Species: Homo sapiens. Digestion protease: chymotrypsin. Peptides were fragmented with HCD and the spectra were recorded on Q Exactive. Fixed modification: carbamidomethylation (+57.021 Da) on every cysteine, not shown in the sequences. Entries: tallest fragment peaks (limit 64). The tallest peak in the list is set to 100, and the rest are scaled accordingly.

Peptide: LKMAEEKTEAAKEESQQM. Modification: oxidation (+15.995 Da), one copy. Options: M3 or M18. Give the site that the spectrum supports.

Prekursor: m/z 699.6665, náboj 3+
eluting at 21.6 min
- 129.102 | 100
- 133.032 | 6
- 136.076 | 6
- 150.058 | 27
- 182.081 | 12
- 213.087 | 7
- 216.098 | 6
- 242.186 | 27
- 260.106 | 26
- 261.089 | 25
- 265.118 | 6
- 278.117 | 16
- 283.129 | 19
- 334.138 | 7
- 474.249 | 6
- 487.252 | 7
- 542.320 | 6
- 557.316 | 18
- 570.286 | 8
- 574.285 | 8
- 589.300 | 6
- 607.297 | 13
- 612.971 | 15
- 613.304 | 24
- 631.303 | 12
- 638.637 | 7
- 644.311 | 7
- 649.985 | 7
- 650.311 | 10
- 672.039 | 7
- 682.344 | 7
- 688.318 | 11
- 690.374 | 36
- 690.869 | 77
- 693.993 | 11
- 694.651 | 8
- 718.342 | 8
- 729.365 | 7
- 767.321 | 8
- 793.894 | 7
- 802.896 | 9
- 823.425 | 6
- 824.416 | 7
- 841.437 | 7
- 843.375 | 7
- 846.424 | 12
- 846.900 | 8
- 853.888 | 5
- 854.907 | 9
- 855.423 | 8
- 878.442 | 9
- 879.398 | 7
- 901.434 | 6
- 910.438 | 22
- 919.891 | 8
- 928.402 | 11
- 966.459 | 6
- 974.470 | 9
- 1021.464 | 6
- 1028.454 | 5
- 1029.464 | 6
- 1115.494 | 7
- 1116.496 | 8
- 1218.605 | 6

site: M3 | peptide: LKM[Oxidation]AEEKTEAAKEESQQM. The ions y1 at 150.058, y2 at 278.117 and b16++ at 910.438 fit M3 and not M18.

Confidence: very high
Labelled peaks: y1 (150.058), y2 (278.117), y7 (879.398), y9 (1021.464), y16++ (928.402), b2 (242.186), b5 (589.300), b6 (718.342), b8++ (474.249), b10++ (574.285), b11 (1218.605), b14++ (802.896), b16++ (910.438), b17++ (974.470), y2-H2O (260.106), y2-NH3 (261.089), y16-NH3++ (919.891), b13-H2O++ (729.365), b14-H2O++ (793.894), b16-H2O++ (901.434), p-NH3+++ (693.993)